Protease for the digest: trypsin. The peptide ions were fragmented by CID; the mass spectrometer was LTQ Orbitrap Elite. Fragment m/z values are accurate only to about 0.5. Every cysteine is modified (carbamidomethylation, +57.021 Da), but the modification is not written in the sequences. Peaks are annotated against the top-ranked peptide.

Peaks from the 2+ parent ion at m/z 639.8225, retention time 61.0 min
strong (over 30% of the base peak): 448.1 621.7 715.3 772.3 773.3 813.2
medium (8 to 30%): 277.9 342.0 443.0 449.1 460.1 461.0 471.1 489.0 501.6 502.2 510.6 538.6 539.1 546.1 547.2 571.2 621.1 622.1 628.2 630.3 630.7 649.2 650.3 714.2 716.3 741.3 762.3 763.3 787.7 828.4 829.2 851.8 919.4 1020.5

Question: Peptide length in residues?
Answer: Length: 12 residues.

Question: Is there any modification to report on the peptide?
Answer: Nope.

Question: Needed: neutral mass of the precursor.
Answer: First m/z − 1.00728, then × 2: 1277.630 Da.

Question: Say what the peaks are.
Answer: 277.9 y2 | 448.1 y4 | 547.2 y5 | 715.3 y7 | 772.3 y8 | 919.4 y9 | 460.1 y9++ | 1020.5 y10 | 510.6 y10++ | 342.0 b3-H2O | 489.0 b4-H2O | 546.1 b5-H2O | 714.2 b7-H2O | 813.2 b8-H2O | 630.7 prec-H2O++ | 449.1 y4 isotope | 716.3 y7 isotope | 773.3 y8 isotope

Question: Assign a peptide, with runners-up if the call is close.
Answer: EETFGPAVGIMK
Posterior probability: 99%

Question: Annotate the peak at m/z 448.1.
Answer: m/z 448.1 = y4; the last 4 residues (GIMK), charge 1+.

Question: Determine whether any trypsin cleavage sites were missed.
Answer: No missed sites.

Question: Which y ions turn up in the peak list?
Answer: y2, y4, y5, y7, y8, y9 and y10.